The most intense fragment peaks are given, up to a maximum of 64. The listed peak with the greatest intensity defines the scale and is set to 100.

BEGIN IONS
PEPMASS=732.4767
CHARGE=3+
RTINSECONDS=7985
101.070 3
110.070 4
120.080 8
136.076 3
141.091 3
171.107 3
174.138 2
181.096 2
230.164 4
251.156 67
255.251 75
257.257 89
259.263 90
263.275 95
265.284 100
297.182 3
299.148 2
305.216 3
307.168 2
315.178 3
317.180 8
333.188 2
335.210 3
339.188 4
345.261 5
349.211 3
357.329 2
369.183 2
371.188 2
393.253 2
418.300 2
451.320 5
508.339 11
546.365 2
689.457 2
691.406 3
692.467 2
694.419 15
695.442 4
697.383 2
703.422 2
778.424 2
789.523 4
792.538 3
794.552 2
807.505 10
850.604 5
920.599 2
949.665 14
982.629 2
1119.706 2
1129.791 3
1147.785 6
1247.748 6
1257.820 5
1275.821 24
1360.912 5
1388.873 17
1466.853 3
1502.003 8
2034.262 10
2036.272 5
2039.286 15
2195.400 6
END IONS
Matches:
- (tmtpro)-IK(tmtpro)VPTQIIWGK(tmtpro) - highly likely, 90%
Elemental formula: C86[13C]21H178N18[15N]6O23
Monoisotopic mass: 2194.4023 Da
Precursor mass error: +2.7 ppm
Bond coverage: 9 of 10
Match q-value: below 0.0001
Neutral mass: 2194.408 Da
Fragment annotation:
- y1, 451.320
- y2, 508.339
- y3, 694.419
- y4, 807.505
- y5, 920.599
- b1, 418.300
- b2, 850.604
- b3, 949.665
- b5, 1147.785
- b6, 1275.821
- b8, 1502.003
- b6-H2O, 1257.820
- precursor, 2195.400
- imm. Q, 101.070
- cleaved tag, 305.216

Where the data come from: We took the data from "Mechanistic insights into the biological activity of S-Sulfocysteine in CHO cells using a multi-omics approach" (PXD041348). The sample was obtained from Cricetulus griseus. Sample conditions: run type: fraction series; strain: CHO-K1 GS; material: cells; extract: tryptic peptides, high pH reversed-phase fraction; fraction: fraction 4. Protein digestion was performed with trypsin. Spectra from timsTOF Pro.